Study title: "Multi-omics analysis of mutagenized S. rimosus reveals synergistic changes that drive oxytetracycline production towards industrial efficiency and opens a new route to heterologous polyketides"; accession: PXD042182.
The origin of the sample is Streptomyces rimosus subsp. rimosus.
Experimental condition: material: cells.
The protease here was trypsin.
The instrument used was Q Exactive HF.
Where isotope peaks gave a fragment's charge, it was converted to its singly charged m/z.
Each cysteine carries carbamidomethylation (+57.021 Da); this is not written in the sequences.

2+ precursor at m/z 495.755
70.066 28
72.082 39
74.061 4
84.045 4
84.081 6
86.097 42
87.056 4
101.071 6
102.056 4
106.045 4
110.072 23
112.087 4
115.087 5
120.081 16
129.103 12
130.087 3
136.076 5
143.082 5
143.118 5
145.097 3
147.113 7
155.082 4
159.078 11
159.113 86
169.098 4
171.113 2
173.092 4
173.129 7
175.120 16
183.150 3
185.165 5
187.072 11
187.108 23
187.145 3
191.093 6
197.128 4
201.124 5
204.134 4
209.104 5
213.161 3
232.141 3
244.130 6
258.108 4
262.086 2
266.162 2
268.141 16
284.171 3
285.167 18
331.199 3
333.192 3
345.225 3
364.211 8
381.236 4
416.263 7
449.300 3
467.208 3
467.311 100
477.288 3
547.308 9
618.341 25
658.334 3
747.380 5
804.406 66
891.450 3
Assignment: SVGEAMAIGR
Conf.: 99%
Share of listed intensity explained: 51%
Bond coverage: 8 of 9
Protein match: Carbamoyl phosphate synthase large chain (carB, A0ABY3ZFN0)
Location: 385-394
Species: Streptomyces rimosus
Measured neutral mass: 989.495 Da
Order not shown by the fragments: S1-V2
Assigned peaks:
| m/z | ion |
|---|---|
| 159.113 | a2 |
| 804.406 | y8 |
| 86.097 | Imm-L/I |
| 72.082 | Imm-V |
| 618.341 | y6 |
| 187.108 | b2 |
| 175.120 | y1 |
| 159.078 | int(GE-CO) |
| 187.072 | int(GE) |
| 547.308 | y5 |
| 416.263 | y4 |
| 244.130 | b3 |
| 143.118 | int(IG-CO) |
| 747.380 | y7 |
| 84.045 | Imm-E-H2O |
| 169.098 | b2-H2O |
| 258.108 | int(GEA) |
| 112.087 | Imm-R-NH3 |
| 102.056 | Imm-E |
| 345.225 | y3 |
| 232.141 | y2 |
| 171.113 | int(IG) |